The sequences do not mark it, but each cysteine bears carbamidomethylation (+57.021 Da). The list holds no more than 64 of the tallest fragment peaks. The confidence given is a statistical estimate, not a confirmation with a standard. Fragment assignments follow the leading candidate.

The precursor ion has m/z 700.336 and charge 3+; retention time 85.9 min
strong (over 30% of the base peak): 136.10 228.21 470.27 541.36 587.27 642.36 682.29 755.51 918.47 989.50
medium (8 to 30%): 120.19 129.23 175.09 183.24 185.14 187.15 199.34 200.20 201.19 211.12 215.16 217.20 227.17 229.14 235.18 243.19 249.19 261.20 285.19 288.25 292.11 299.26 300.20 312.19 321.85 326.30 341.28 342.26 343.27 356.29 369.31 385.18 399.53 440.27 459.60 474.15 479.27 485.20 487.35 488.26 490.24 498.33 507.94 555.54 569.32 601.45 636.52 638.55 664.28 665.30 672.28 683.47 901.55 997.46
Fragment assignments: y1 +R at 175.09; y2 +H at 312.19; y3 +G at 369.31; y3 2+ at 185.14; y4 +T at 470.27; y5 +A at 541.36; y6 +T at 642.36; y6 2+ at 321.85; y7 +L at 755.51; y8 +Y at 918.47; y9 +A at 989.50; b3 +SGM[Oxidation] at 292.11; b9 at 997.46; b9-H2O 2+ or b5-H2O at 490.24; immonium F at 120.19; immonium Y at 136.10
Peptide: SGM[Oxidation]SEFDINLAYLTATGHR
Reliability: 99%
Monoisotopic mass: 2097.9790 Da
Share of listed intensity explained: 44%
Cleavages seen: 11 of 18
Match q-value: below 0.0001
Precursor neutral mass: 2097.986 Da
Residues whose order the peaks leave open: S1-M3, S4-N9

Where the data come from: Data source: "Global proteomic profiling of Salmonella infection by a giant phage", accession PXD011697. Species sampled: Salmonella phage SPN3US. Sample details: material: cells; medium: M9CA medium with glucose. Proteolytic enzyme: trypsin. Recorded on Orbitrap Fusion Lumos. Expect fragment mass errors of up to 0.5 m/z.